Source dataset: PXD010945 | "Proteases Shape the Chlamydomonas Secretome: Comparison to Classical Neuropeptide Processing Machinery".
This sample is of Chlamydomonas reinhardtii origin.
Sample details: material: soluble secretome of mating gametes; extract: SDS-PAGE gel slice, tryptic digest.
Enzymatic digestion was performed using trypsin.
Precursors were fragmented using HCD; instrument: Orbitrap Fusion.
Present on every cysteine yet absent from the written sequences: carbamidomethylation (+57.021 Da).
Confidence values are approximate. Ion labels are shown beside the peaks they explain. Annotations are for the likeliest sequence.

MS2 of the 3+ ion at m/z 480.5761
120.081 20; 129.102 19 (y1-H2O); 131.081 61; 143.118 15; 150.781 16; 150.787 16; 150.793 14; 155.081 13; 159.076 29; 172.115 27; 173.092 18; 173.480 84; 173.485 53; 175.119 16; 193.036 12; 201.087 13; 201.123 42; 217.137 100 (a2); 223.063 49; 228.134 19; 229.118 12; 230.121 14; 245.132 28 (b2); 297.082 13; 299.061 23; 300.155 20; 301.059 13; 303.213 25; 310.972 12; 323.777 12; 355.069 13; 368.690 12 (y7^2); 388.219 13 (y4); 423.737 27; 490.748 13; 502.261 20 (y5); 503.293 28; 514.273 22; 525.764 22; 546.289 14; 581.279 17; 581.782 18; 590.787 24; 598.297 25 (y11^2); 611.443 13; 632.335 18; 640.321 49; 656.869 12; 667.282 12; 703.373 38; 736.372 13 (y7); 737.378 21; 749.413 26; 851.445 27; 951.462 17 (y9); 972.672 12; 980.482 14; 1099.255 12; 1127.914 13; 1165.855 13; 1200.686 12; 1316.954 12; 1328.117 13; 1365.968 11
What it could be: {"MIMINTPHNPSGK": "90%"}
Calculated mass: 1438.7061 Da; Precursor error: +0.3 ppm; Share of listed intensity explained: 17%; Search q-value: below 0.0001; Protein: Aminotransferase class I/classII large domain-containing protein (CHLRE_01g034050v5, A0A2K3E6X1); Residues: 177-189; Observed mass: 1438.706 Da; Residues whose order the peaks leave open: M1-I2, M3-I4, N5-T6, P7-H8, P10-K13